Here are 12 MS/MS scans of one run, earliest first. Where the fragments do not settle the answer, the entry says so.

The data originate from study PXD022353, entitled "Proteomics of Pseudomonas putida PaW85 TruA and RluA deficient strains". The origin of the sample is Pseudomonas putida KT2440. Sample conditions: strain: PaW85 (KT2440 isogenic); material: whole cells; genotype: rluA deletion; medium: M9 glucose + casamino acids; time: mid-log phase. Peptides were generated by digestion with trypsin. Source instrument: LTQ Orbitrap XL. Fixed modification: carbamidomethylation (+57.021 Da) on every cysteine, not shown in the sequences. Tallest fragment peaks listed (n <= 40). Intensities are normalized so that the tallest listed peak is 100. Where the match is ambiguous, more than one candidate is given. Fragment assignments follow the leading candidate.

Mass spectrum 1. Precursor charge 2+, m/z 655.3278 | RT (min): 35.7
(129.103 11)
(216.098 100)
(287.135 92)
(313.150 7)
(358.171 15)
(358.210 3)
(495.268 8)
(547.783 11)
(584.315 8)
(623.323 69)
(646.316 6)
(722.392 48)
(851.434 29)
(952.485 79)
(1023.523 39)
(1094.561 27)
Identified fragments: 358.210 y_4, 495.268 y_5 +H, 623.323 y_7 +GA, 722.392 y_8 +V, 851.434 y_9 +E, 952.485 y_10 +T, 1023.523 y_11 +A, 1094.561 y_12 +A, 547.783 y_12++, 216.098 b_2 +TN, 287.135 b_3 +A, 358.171 b_4 +A, 129.103 y_1-H2O, 646.316 prec-H2O++
Peptide: TNAATEVGAHGGPK
Assignment confidence: 99%
Formula: C54H88N18O20
Error: -0.9 ppm
Order not fixed by the main ion series: T1-N2, G8-A9, G11-K14

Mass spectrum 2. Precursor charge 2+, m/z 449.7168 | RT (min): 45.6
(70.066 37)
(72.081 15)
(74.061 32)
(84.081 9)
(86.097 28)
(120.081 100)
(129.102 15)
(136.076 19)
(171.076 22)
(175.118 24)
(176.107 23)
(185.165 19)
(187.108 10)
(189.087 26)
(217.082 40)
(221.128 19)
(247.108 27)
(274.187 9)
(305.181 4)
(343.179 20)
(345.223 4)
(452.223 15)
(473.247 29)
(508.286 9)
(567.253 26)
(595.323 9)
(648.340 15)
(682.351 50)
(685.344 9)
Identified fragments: 175.118 y_1 +R, 345.223 y_3 +IG, 508.286 y_4 +Y, 595.323 y_5 +S, 682.351 y_6 +S, 217.082 b_2 +TD, 74.061 a_1, 189.087 a_2, 86.097 Imm-L/I, 136.076 Imm-Y
Peptide: TDSSYIGR
Assignment confidence: 99%
Formula: C37H59N11O15
Error: -0.2 ppm
Order not fixed by the main ion series: T1-D2, I6-G7

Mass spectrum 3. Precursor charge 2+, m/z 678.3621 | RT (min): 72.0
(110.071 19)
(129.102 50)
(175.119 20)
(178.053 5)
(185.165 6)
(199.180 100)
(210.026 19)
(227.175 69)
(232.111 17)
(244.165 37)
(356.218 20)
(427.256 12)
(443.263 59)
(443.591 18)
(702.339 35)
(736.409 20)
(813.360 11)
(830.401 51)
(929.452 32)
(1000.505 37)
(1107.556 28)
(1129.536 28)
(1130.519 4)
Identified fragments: 244.165 y_2 +PK, 702.339 y_6, 830.401 y_7 +Q, 929.452 y_8 +V, 1000.505 y_9 +A, 1129.536 y_10 +E, 227.175 b_2 +LL, 356.218 b_3 +E, 427.256 b_4 +A, 129.102 y_1-H2O, 813.360 y_7-NH3, 199.180 a_2
Peptide: LLEAVQSQDQPK
Assignment confidence: 99%
Formula: C58H98N16O21
Error: +0.3 ppm
Order not fixed by the main ion series: S7-Q10, P11-K12

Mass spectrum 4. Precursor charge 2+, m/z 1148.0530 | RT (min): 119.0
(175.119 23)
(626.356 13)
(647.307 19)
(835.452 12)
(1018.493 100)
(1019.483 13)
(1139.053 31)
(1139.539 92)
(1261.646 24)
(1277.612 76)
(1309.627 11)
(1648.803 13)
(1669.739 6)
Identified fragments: 175.119 y_1 +R, 647.307 y_6, 1277.612 y_11, 1669.739 y_15, 626.356 b_5, 1018.493 b_9, 1309.627 b_11 +QY, 1648.803 b_14 +PIE, 1139.053 prec-H2O++, 1139.539 prec-NH3++
Peptide: RLQVEGYGDQYPIEANASER
Assignment confidence: 80%
Other contenders: RIQVEGYGDQYPIEANASER (prob. 10%)
I/L variants: identical fragment masses.

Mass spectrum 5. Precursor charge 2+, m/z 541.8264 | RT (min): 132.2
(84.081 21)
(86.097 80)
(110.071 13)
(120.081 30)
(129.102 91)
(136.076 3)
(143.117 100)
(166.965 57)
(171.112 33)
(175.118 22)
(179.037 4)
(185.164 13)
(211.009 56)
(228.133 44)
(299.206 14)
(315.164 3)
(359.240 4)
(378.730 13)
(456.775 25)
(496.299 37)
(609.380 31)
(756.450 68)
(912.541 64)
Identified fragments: 175.118 y_1 +R, 359.240 y_3 +AL, 496.299 y_4 +H, 609.380 y_5 +L, 756.450 y_6 +F, 378.730 y_6++, 912.541 y_8 +GV, 456.775 y_8++, 171.112 b_2 +AV, 228.133 b_3 +G, 143.117 a_2, 86.097 Imm-L/I, 110.071 Imm-H, 120.081 Imm-F
Peptide: AVGVFLHALR
Assignment confidence: 99%
Formula: C51H83N15O11
Error: -1.3 ppm
Order not fixed by the main ion series: A1-V2, A8-L9

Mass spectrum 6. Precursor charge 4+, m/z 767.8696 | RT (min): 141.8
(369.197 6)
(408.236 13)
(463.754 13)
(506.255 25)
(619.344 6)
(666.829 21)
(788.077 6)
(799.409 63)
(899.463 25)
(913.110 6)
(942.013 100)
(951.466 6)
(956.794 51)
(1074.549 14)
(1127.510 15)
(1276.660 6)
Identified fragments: 369.197 y_3 +HGR, 506.255 y_4 +H, 619.344 y_5 +L, 408.236 y_7++ +PV, 799.409 y_14++, 899.463 y_16++ +SI, 788.077 y_21+++, 913.110 y_24+++ +DME, 956.794 y_25+++ +M, 1127.510 b_20++, 463.754 y_8-H2O++
Peptide: SIMDMEHGEQISIPGRDIDEPVLHHGR
Assignment confidence: 90%
Formula: C129H206N40O43S2
Error: -3.6 ppm
Order not fixed by the main ion series: S1-I2, D4-E6, H7-I11, S12-I13, P14-E20, P21-V22, H25-R27

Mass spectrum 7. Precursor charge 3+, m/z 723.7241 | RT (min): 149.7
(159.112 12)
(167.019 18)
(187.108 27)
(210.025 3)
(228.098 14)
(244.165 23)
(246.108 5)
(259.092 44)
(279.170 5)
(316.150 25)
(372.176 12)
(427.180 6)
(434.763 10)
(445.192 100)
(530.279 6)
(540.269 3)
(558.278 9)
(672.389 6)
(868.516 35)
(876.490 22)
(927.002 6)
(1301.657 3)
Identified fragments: 244.165 y_2 +PK, 187.108 y_3++ +E, 672.389 y_6 +VTV, 868.516 y_8 +PV, 434.763 y_8++, 876.490 y_16++, 927.002 y_17++ +T, 246.108 b_3 +SSA, 1301.657 b_13, 228.098 b_3-H2O
Peptide: SSAATPVREIMSAPVVTVEPK
Assignment confidence: 90%
Formula: C94H161N25O31S
Error: -0.3 ppm
Order not fixed by the main ion series: S1-A3, P6-A13, P14-V15, V16-V18, P20-K21

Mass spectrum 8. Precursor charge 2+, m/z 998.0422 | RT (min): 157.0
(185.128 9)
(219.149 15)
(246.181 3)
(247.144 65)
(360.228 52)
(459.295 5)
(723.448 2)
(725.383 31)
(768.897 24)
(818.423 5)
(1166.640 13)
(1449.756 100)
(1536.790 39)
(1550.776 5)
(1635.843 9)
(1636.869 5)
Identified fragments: 246.181 y_2 +VK, 1166.640 y_11, 1449.756 y_14 +PAD, 725.383 y_14++, 1536.790 y_15 +S, 768.897 y_15++, 1635.843 y_16 +V, 247.144 b_2 +VF, 360.228 b_3 +I, 459.295 b_4 +V, 219.149 a_2
Peptide: VFIVSPADGATVDKTFTVK
Assignment confidence: 90%
Formula: C92H147N21O28
Error: -1.3 ppm
Order not fixed by the main ion series: V1-F2, P6-D8, G9-T17, V18-K19

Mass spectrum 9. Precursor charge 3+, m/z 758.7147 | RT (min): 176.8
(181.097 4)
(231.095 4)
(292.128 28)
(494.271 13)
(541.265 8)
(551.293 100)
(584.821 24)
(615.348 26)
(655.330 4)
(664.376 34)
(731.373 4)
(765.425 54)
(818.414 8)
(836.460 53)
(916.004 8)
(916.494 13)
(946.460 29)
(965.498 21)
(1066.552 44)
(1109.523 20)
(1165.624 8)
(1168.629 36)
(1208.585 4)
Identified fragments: 494.271 y_4, 551.293 y_5 +G, 664.376 y_6 +I, 765.425 y_7 +T, 836.460 y_8 +A, 965.498 y_9 +E, 1066.552 y_10 +T, 1165.624 y_11 +V, 292.128 b_2 +YQ, 946.460 b_8, 1109.523 b_9 +Y, 1208.585 b_10 +V, 655.330 b_11++ +T, 231.095 int TE, 731.373 int PKDNLY
Peptide: YQSPKDNLYVTEATIGATFR
Assignment confidence: 99%
Formula: C102H156N26O33
Error: -4.6 ppm
Order not fixed by the main ion series: Y1-Q2, S3-L8, A17-R20

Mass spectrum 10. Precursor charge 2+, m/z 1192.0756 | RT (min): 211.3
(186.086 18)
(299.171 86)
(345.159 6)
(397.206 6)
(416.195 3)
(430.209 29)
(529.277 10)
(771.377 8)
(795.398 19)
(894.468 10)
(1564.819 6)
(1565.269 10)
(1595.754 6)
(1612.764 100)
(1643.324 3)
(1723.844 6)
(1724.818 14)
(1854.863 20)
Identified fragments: 397.206 y_3 +YSK, 795.398 y_7, 894.468 y_8 +V, 1612.764 y_14, 1854.863 y_16 +NQ, 186.086 b_2 +NA, 299.171 b_3 +I, 430.209 b_4 +M, 529.277 b_5 +V, 771.377 b_7 +NQ, 1595.754 y_14-NH3, 345.159 int MVN
Peptide: NAIMVNQPMFDDIVNNGLYSK
Assignment confidence: 90%
Formula: C104H163N27O33S2
Error: +0.8 ppm
Order not fixed by the main ion series: N1-A2, N6-Q7, P8-I13, N15-L18, Y19-K21

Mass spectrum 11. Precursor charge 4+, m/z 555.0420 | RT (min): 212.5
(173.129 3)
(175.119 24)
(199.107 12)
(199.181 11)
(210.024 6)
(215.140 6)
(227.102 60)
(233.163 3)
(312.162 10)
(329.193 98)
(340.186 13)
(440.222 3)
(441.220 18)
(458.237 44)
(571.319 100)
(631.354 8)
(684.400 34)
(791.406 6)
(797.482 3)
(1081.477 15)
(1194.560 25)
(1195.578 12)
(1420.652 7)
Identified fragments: 175.119 y_1 +R, 329.193 y_3 +PG, 458.237 y_4 +E, 571.319 y_5 +L, 684.400 y_6 +I, 797.482 y_7 +I, 1081.477 b_9, 1194.560 b_10 +L, 1420.652 b_12 +PE, 312.162 y_3-NH3, 440.222 y_4-H2O, 233.163 a_2, 199.107 int PE-CO, 227.102 int PE, 340.186 int ELP
Peptide: FLKEDFGDELPEIILEPGR
Assignment confidence: 90%
Formula: C102H157N23O32
Error: +1.1 ppm
Order not fixed by the main ion series: F1-E9, P11-E12, P17-G18

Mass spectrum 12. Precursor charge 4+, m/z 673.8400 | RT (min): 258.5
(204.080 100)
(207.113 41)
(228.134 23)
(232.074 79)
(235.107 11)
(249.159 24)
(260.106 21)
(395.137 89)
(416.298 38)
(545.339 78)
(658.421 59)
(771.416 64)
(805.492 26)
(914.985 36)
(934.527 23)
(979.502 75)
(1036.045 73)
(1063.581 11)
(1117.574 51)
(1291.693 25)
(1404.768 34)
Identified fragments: 416.298 y_3 +LRK, 545.339 y_4 +E, 658.421 y_5 +I, 805.492 y_6 +F, 934.527 y_7 +E, 1063.581 y_8 +E, 1291.693 y_10 +DI, 1404.768 y_11 +L, 771.416 y_12++ +H, 914.985 y_14++ +TW, 979.502 y_15++ +E, 1036.045 y_16++ +L, 1117.574 y_17++ +Y, 228.134 b_3 +GAV, 204.080 int CA-CO, 207.113 int AY-CO, 232.074 int CA, 235.107 int AY, 260.106 int VC, 395.137 int CAY
Peptide: GAVCAYLETWHLDIEEFIELRK
Assignment confidence: 50%
Other contenders: GAVCAYLETWHLDIEEFLELRK (prob. 50%)
I/L variants: identical fragment masses.